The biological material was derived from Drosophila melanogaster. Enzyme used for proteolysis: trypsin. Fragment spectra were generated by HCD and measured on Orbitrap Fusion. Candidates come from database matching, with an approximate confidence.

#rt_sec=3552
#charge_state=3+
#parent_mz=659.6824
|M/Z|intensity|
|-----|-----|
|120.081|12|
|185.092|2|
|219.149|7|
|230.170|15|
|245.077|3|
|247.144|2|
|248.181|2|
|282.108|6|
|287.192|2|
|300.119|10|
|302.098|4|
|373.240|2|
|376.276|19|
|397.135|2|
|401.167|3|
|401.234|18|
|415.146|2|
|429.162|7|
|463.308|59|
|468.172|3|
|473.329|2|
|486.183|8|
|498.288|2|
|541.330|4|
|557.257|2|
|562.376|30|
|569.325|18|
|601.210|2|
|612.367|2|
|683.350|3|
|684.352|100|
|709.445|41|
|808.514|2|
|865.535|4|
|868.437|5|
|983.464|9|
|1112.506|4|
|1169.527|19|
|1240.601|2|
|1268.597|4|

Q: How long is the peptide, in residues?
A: 15 residues in total.

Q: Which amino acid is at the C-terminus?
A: Lysine, i.e. K.

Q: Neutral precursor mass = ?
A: 1976.025 Da; that is (m/z − 1.00728) times 3.

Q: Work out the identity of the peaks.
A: y1 376.28 | y2 463.31 | y3 562.38 | y4 709.45 | y5 808.51 | y6 865.54 | b1 287.19 | b2 401.23 | b3 498.29 | b4 569.33 | b5 684.35 | b7 868.44 | b8 983.46 | b9 1112.51 | b10 1169.53 | b11 1268.60 | a2 373.24 | a4 541.33 | a11 1240.60 | int. PS 185.09 | int. VF-CO 219.15 | int. DE 245.08 | int. VF 247.14 | int. DPS-H2O 282.11 | int. DPS 300.12 | int. DEG 302.10 | int. DEGV 401.17 | int. DPSD 415.15 | int. PSDE 429.16 | int. PSDEG 486.18 | immonium F 120.08 | intact tag 230.17

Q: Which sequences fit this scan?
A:
1) (+229.16)-GNPADPSDEGVFVSK(+229.16), 0.99

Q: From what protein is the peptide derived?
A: Protein lap4 (scrib, Q7KRY7), residues 1360 to 1374 (not unique: other genes encoding it, 2).

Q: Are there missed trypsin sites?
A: None were missed.

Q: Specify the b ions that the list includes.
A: b1, b2, b3, b4, b5, b7, b8, b9, b10 and b11.